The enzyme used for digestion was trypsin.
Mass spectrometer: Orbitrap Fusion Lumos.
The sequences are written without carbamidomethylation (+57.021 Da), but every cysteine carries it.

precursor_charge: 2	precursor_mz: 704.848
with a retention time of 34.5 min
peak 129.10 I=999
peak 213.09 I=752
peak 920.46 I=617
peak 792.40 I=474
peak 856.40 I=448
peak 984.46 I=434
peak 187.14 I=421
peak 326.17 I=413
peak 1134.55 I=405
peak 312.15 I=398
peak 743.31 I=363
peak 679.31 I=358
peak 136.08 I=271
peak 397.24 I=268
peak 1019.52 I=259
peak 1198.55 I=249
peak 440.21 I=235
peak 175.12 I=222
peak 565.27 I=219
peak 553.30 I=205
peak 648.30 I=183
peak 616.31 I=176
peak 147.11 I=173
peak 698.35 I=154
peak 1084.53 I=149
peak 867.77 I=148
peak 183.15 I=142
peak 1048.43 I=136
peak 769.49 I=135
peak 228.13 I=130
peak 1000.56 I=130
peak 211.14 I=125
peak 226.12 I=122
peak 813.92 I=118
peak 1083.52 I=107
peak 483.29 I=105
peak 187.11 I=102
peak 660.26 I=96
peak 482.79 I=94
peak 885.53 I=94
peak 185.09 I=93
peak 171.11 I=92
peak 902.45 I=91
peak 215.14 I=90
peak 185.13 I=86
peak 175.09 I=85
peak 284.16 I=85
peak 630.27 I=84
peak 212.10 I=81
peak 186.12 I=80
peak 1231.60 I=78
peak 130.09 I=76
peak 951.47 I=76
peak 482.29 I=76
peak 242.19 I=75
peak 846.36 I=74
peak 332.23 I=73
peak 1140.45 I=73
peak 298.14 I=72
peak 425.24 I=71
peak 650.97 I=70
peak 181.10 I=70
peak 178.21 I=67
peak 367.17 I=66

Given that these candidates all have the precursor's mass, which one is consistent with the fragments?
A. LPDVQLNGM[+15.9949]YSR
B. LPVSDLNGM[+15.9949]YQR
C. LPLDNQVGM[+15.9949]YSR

A, peptide LPDVQLNGM[+15.9949]YSR.

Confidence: firm, 99%
Identified fragments:
imm Y: 136.08
y(1): 175.12
a(2): 183.15
b(2): 211.14
int(PDV): 312.15
b(3): 326.17
a(4): 397.24
b(4): 425.24
int(PDVQ): 440.21
b(5): 553.30
y(5)-CH4SO: 565.27
y(11)-CH4SO 2+: 616.31
y(11) 2+: 648.30
y(6)-CH4SO: 679.31
y(6): 743.31
y(7)-CH4SO: 792.40
y(7): 856.40
y(8)-CH4SO: 920.46
y(8): 984.46
y(9)-CH4SO: 1019.52
y(9): 1083.52
y(10)-CH4SO: 1134.55
y(10): 1198.55
y(11)-CH4SO: 1231.60